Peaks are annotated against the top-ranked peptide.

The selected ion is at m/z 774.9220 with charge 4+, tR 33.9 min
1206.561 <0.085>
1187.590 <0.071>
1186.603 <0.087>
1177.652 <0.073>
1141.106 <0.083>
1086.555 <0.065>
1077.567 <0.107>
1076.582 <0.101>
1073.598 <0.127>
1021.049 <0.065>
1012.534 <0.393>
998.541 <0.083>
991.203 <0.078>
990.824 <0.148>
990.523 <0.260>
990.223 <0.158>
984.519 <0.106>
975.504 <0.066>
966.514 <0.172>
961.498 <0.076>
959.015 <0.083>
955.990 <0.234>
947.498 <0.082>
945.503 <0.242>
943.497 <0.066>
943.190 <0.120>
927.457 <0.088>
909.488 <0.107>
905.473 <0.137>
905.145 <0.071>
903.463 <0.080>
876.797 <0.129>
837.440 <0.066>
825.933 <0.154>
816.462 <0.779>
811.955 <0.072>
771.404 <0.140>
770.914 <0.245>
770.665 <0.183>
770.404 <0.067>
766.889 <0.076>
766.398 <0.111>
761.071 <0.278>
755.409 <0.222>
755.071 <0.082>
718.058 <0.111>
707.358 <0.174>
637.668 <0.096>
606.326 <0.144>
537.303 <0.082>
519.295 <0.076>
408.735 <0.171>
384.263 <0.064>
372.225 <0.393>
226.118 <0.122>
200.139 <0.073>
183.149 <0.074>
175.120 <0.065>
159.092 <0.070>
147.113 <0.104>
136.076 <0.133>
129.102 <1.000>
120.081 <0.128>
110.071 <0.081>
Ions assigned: y1 (147.113); y3 (372.225); y4 (519.295); y5 (606.326); y7 (816.462); y7++ (408.735); y8 (945.503); y9 (1073.598); y9++ (537.303); y18++ (1086.555); y20++ (1186.603); y23+++ (905.145); y25+++ (966.514); b2 (200.139); b4 (384.263); b11 (1177.652); b15++ (825.933); b17++ (955.990); b17+++ (637.668); b18++ (1012.534); b19++ (1076.582); b19+++ (718.058); b20++ (1141.106); b20+++ (761.071); y1-H2O (129.102); parent-NH3++++ (770.665); int PQ (226.118); immonium H (110.071); immonium F (120.081); immonium Y (136.076); parent-NH3++++ iso1 (770.914); y23+++ iso1 (905.473)
Candidates:
#1 KAALDLLSLHDERGMPYLKEPLSFPQK 99%
Calculated monoisotopic mass: 3095.6478 Da
Precursor mass error: +3.6 ppm
Intensity explained: 65%
Backbone bonds with an ion: 14 of 26
From protein: Sel1 domain protein repeat-containing protein (Amuc_2163, B2UPU2)
Location: 343-369
Species: Akkermansia muciniphila
Order taken from the database: K1-A2, A3-L4, D5-L7, S8-L9, H10-D11, E12-M15, P16-Y17, P21-L22, P25-Q26

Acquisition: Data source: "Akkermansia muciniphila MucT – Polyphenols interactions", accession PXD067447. The sample analysed here came from Akkermansia muciniphila ATCC BAA-835. Conditions of this sample: strain: MucT (ATCC BAA-835); material: cells; medium: basal medium; treatment: vehicle control; time: 12 h. The enzyme used for digestion was trypsin. Mass spectrometer Orbitrap Exploris 480, fragmentation HCD.